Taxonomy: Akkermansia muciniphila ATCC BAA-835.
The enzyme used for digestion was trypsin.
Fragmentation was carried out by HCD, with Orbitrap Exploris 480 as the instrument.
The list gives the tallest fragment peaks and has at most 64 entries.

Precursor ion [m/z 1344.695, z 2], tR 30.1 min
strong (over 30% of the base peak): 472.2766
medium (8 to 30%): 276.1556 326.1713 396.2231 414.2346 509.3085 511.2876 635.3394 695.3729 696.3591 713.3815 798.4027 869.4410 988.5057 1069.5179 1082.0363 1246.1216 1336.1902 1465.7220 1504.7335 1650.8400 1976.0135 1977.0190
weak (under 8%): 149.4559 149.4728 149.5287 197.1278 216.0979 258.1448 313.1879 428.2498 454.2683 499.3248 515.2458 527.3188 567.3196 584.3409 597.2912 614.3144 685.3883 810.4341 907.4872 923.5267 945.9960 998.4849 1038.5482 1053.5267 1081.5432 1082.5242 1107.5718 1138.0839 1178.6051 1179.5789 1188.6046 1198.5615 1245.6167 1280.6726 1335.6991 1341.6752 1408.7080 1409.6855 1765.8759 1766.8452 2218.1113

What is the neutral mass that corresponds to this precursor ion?
The value is 2687.375 Da, the product of (m/z − 1.00728) and 2.

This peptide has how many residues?
Length: 25 residues.

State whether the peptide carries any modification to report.
Modifications to report: none.

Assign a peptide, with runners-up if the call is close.
VVNTLGEPIDGKGPIEAEAYYPVEK
P(correct): 99%
Runners-up: none found

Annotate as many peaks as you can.
y2 276.1556
y4 472.2766
y5 635.3394
y6 798.4027
y7 869.4410
y8 998.4849
y9 1069.5179
y10 1198.5615
y12 1408.7080
y13 1465.7220
y15 1650.8400
y16 1765.8759
y18 1976.0135
y18^2 988.5057
y20^2 1081.5432
y21^2 1138.0839
y22^2 1188.6046
y23^2 1245.6167
b3 313.1879
b4 414.2346
b5 527.3188
b6 584.3409
b7 713.3815
b8 810.4341
b9 923.5267
b10 1038.5482
b13 1280.6726
b19^2 945.9960
y2-18 258.1448
y4-18 454.2683
b4-18 396.2231
b5-18 509.3085
b6-17 567.3196
b7-18 695.3729
b7-17 696.3591
a5 499.3248
a7 685.3883
precursor-18^2 1335.6991
precursor-17^2 1336.1902
PV internal 197.1278
NT internal 216.0979
PID internal 326.1713
VNTL internal 428.2498
PIDGK internal 511.2876
y20^2 M+1 1082.0363
y23^2 M+1 1246.1216
y18 M+1 1977.0190

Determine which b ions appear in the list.
b3, b4, b5, b6, b7, b8, b9, b10, b13 and b19.